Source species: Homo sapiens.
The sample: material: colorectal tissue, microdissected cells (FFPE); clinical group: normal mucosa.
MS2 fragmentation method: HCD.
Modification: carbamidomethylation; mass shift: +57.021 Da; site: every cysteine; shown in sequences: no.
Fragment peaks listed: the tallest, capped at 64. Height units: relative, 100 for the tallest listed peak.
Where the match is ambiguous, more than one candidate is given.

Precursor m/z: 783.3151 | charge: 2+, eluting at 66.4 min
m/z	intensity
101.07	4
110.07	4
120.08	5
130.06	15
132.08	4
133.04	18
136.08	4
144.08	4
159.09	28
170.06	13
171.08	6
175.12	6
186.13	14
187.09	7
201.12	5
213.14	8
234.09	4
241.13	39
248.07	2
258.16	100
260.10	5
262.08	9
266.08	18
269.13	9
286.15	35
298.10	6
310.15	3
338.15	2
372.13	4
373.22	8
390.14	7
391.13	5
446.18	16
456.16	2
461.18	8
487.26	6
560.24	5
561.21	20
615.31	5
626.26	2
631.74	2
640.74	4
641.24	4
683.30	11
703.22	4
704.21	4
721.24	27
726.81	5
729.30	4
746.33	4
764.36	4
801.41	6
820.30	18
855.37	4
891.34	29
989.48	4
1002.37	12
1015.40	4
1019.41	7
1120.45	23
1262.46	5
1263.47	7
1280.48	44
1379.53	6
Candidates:
1. WVCTQAVCHGTCS, probability 99%
Elemental formula: C63H96N20O21S3; Cleavages seen: 8 of 12; Source protein: Mucin-2 (MUC2, Q02817); Protein's organism: Homo sapiens; Neutral mass: 1564.616 Da; Order not shown by the fragments: W1-V2, H9-T11, C12-S13
Matched peaks: immonium Q (101.07); immonium H (110.07); immonium C(cam) (133.04); immonium W (159.09); CT-CO internal (234.09); y2-H2O (248.07); a2 (258.16); VC internal (260.10); CT internal (262.08); y2 (266.08); b2 (286.15); CH internal (298.10); CTQ-H2O internal (372.13); CTQ internal (390.14); b3 (446.18); CHGT internal (456.16); CTQA internal (461.18); y5 (561.21); y11-H2O²⁺ (631.74); y11²⁺ (640.74); y11²⁺ M+1 (641.24); y6-H2O (703.22); y6 (721.24); b6-NH3 (729.30); b6 (746.33); y7 (820.30); y8 (891.34); y9-NH3 (1002.37); y9 (1019.41); y10 (1120.45); y11-H2O (1262.46); y11-H2O M+1 (1263.47); y11 (1280.48)